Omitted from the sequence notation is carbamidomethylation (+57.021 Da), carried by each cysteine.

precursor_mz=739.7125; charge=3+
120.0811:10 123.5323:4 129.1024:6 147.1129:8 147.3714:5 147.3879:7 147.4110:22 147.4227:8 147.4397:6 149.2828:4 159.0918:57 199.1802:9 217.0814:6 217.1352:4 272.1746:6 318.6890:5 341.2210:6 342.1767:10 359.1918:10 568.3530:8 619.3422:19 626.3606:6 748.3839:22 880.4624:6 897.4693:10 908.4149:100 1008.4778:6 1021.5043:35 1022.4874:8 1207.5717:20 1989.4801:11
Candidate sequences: {"LINQVAEEIWICENGTVTK": "99%"}
PTMs: only the fixed ones
Elemental formula: C97H157N25O32S
Precursor mass error: +0.4 ppm
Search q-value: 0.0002
Precursor neutral mass: 2216.116 Da
Matched peaks: 129.1024 y1-H2O, 147.1129 y1, 159.0918 W immonium, 199.1802 a2, 341.2210 b3, 342.1767 NQV internal, 359.1918 GTVT internal, 619.3422 y6, 748.3839 y7, 897.4693 b8, 908.4149 y8, 1021.5043 y9, 1207.5717 y10

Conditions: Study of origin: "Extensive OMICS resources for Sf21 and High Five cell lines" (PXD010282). The study's record names Spodoptera frugiperda and Trichoplusia ni. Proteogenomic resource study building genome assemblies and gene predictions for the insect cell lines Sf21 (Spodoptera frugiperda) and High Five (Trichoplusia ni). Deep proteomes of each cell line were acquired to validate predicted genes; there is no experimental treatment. Sample conditions: strain: High Five; material: cells; extract: tryptic peptides, high pH reversed-phase prefractionated; method: MaxQuant Andromeda peak list, HCD FTMS. Proteins were digested with trypsin. Charge deconvolution was applied to those fragments whose charge was readable.